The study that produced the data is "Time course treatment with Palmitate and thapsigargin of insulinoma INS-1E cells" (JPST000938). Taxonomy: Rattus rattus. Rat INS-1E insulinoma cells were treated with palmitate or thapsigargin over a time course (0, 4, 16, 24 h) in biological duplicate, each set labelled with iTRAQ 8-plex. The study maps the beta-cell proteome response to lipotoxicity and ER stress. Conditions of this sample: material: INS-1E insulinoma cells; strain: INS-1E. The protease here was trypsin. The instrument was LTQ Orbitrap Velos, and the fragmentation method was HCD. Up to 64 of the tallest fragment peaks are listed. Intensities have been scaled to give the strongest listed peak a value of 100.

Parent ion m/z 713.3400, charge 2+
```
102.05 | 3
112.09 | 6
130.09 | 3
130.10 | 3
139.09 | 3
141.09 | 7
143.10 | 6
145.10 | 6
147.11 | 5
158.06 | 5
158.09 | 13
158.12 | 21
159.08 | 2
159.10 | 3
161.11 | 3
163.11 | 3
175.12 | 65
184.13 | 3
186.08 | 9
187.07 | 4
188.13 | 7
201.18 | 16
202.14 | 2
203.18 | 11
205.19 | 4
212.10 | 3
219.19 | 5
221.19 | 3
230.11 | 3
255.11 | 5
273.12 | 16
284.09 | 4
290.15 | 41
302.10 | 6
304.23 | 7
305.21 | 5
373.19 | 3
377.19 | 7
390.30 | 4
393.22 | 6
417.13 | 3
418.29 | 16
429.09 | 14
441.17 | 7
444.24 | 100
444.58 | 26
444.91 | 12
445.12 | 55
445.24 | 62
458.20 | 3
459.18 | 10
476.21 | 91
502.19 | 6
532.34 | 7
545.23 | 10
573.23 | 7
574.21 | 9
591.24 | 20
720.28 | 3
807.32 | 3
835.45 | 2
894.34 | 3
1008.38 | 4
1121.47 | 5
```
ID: (itraq8)-LNSSEN(deam)GEDR [firm]
PTMs: an iTRAQ 8-plex tag on the N-terminus and deamidation on N6
Theoretical neutral mass: 1424.6686 Da
Precursor error: -2.2 ppm
Cleavages seen: 8 of 9
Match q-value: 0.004
Order not shown by the fragments: G7-E8
Ions assigned: 476.21 is y4; 175.12 is y1; 290.15 is y2; 591.24 is y5; 418.29 is b1; 273.12 is y2-NH3; 158.09 is y1-NH3; 459.18 is y4-NH3; 574.21 is y5-NH3; 532.34 is b2; 573.23 is y5-H2O; 302.10 is int(EN(deam)G); 112.09 is imm. R-NH3; 305.21 is tag ion; 390.30 is a1; 284.09 is int(EN(deam)G-H2O); 1008.38 is y9; 417.13 is int(N(deam)GED); 807.32 is y7; 102.05 is imm. E; 720.28 is y6; 894.34 is y8; 458.20 is y4-H2O; 835.45 is b5